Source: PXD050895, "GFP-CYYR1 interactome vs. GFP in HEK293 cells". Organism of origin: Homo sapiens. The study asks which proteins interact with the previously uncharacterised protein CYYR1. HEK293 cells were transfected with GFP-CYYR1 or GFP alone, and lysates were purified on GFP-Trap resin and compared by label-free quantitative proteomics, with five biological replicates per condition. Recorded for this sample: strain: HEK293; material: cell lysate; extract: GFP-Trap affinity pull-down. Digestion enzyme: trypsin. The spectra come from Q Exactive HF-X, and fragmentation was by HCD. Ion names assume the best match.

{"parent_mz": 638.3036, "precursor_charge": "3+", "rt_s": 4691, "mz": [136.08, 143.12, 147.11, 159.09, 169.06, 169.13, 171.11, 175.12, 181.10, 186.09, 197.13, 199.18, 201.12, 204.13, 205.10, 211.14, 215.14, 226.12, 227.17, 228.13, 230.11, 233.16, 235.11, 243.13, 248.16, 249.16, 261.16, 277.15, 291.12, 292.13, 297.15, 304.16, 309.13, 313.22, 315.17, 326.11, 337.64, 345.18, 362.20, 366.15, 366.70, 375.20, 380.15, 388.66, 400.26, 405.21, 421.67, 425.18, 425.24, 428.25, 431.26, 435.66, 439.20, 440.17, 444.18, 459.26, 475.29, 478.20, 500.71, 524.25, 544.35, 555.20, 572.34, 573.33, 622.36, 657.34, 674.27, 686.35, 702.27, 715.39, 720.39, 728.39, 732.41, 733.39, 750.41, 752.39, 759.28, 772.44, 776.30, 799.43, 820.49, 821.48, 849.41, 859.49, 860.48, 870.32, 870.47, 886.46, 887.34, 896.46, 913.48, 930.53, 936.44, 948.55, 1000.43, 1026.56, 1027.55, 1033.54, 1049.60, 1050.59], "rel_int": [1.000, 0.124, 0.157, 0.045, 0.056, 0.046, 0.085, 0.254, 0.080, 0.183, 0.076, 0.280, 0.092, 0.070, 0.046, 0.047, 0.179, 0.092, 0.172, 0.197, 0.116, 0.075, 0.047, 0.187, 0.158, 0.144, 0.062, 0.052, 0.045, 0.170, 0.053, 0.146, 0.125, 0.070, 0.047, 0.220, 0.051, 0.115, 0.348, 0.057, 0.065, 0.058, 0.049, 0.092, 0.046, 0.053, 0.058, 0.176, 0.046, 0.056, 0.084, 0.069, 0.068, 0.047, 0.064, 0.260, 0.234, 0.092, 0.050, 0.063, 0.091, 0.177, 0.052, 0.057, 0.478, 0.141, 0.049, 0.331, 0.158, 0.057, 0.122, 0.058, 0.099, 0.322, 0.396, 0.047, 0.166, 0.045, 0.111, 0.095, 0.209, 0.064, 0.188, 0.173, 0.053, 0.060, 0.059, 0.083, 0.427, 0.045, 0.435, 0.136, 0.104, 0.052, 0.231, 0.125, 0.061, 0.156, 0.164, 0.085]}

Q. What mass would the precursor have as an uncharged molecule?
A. The neutral mass is 1911.889 Da, from (m/z − 1.00728) × 3.

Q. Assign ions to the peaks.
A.
y1	147.11
y2	248.16
y3	362.20
y4	475.29
y5	622.36
y6	750.41
y7	913.48
y8	1026.56
b3	309.13
b4	440.17
b5	555.20
b6	702.27
b7++	380.15
b8	887.34
b8++	444.18
b9	1000.43
b9++	500.71
y3-NH3	345.18
y6-H2O	732.41
y6-NH3	733.39
y6-H2O++	366.70
b3-H2O	291.12
b8-NH3	870.32
b8-NH3++	435.66
a6	674.27
int. GQ	186.09
int. FG	205.10
int. LN	228.13
int. FL-CO	233.16
int. LY-CO	249.16
int. FL	261.16
int. LY	277.15
int. YQ	292.13
int. FLN	375.20
int. QLY	405.21
int. YQF	439.20
immonium Y	136.08

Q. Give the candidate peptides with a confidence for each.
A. GNHMDFGQLYQFLNTK
P(correct): 99%
Runners-up: none
Probable second peptide in the scan: LLTQYILNLGK (2+), giving y2 204.13, b2 227.17, y4 431.26, y5 544.35, y7 820.49, y8 948.55, y9 1049.60